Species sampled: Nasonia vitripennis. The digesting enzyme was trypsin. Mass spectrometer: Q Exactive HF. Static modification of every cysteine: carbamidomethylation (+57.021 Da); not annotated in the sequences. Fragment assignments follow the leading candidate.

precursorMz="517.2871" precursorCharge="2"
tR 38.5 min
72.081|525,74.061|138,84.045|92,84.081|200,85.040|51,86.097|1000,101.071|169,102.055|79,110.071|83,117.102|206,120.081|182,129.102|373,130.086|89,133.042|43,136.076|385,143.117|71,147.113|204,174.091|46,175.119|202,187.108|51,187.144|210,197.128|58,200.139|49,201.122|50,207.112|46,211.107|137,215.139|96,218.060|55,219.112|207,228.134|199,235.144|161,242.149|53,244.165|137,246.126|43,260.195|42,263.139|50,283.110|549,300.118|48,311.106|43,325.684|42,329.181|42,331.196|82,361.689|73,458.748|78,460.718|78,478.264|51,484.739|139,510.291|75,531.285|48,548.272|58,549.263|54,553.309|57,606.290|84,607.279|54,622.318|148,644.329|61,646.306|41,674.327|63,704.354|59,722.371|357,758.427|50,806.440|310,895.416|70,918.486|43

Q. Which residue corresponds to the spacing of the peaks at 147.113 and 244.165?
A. Observed 97.052, residue mass 97.053, matched to proline (P).

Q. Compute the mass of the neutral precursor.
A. Applying (m/z − 1.00728) × 2 yields 1032.560 Da.

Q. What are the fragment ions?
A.
- 147.113: y1+ +K
- 244.165: y2+ +P
- 331.196: y3+ +S
- 478.264: y4+ +F
- 806.440: y7+ +SIQ
- 228.134: b2+ +VQ
- 129.102: y1-H2O+
- 130.086: y1-NH3+
- 458.748: y8-H2O++
- 211.107: b2-NH3+
- 200.139: a2+
- 329.181: int QSI
- 72.081: imm(V)
- 84.045: imm(Q-NH3)
- 84.081: imm(K-NH3)
- 86.097: imm(L/I)
- 101.071: imm(Q)
- 120.081: imm(F)

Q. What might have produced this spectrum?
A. VQSIQFSPK
Est. probability: 99%